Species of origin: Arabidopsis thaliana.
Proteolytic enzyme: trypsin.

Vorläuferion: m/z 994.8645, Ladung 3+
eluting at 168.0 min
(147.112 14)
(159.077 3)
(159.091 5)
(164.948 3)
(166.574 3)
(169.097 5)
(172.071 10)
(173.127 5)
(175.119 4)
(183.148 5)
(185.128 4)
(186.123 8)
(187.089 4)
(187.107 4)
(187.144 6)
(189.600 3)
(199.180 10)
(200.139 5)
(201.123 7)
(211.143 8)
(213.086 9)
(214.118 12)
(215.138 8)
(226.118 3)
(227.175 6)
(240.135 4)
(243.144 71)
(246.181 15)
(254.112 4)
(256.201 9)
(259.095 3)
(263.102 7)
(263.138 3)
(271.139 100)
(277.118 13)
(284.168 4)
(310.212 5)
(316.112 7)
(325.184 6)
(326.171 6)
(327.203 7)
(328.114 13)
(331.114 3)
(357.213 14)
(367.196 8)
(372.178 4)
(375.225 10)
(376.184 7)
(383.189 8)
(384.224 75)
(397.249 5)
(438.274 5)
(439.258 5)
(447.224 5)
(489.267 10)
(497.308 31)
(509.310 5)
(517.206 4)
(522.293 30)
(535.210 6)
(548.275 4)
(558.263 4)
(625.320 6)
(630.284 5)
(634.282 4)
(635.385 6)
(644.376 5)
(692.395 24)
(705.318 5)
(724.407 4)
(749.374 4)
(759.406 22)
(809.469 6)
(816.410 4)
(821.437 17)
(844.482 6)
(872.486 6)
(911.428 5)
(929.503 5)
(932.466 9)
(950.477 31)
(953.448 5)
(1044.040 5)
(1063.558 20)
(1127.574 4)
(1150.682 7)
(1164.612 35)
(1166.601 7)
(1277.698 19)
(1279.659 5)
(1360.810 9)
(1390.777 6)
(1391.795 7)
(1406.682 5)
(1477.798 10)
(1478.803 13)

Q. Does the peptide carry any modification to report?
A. Yes, this peptide carries carbamidomethylation on the N-terminus.

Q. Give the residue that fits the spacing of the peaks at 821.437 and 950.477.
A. The gap is 129.040, which matches glutamate (E), residue mass 129.043.

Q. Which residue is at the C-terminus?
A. Lysine (K)

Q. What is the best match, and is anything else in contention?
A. (+57.02)-NVLIFDLGGGTFDVSLLTIEEGIFEVK
Reliability: 90%

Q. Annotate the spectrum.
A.
y1	147.112
y2	246.181
y3	375.225
y4	522.293
y6	692.395
y7	821.437
y8	950.477
y9	1063.558
y10	1164.612
y11	1277.698
y12	1390.777
y13	1477.798
b1	172.071
b2	271.139
b3	384.224
b4	497.308
b5	644.376
b6	759.406
b7	872.486
b8	929.503
b13	1406.682
y3-18	357.213
y8-18	932.466
b2-17	254.112
b3-17	367.196
b11-17	1127.574
a2	243.144
internal GT	159.077
internal VS-18	169.097
internal SL-28	173.127
internal VS	187.107
internal LT-28	187.144
internal LI-28	199.180
internal SL	201.123
internal LT	215.138
internal LI	227.175
internal FD	263.102
internal FE	277.118
internal EEG	316.112
internal IEE	372.178
internal IFD	376.184
internal EGIF	447.224
internal LIFD	489.267
y13 13C	1478.803

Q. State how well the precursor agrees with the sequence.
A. Theory gives m/z 994.8619; the error is then +2.7 ppm.

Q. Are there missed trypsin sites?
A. There are none.

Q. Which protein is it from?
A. Heat shock 70 kDa protein 3 (HSP70-3, O65719), residues 200 to 226 (not unique: other genes encoding it, 9).